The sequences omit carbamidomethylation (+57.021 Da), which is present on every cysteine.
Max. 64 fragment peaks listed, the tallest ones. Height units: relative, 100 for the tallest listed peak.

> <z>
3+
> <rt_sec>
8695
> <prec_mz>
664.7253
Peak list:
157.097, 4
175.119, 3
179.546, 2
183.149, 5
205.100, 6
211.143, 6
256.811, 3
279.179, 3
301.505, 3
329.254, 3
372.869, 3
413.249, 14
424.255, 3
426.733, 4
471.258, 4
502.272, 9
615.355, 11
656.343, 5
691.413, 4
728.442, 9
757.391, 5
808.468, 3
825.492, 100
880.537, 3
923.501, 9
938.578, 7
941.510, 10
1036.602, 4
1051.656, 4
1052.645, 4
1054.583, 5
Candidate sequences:
  TMGPIGVTLALLPLLQQAR [99%]
Mods: none | Molecular formula: C90H158N24O24S | Calculated monoisotopic mass: 1991.1602 Da | Precursor mass error: -3.1 ppm | Share of listed intensity explained: 83% | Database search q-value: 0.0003 | From protein: Retinol dehydrogenase 5 (RDH5, Q92781) | Protein positions: 137-155 | Precursor neutral mass: 1991.154 Da
Annotated peaks:
175.119 y1
502.272 y4
615.355 y5
728.442 y6
825.492 y7
413.249 y7^2
938.578 y8
1051.656 y9
880.537 y17^2
656.343 b7
757.391 b8
941.510 b10
808.468 y7-NH3
923.501 b10-H2O
205.100 a2
157.097 int. GV
183.149 int. PI-CO
211.143 int. PI

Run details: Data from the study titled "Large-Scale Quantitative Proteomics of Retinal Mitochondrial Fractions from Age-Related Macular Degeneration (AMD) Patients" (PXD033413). Species: Homo sapiens. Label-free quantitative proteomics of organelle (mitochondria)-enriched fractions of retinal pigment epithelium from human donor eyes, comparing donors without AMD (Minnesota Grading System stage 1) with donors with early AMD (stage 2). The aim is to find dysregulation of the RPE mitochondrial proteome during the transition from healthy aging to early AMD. Experimental condition: material: retinal pigment epithelium, organelle-enriched fraction; clinical group: no AMD (Minnesota Grading System stage 1). Digestion was done with trypsin. Acquisition was done on Orbitrap Fusion Lumos.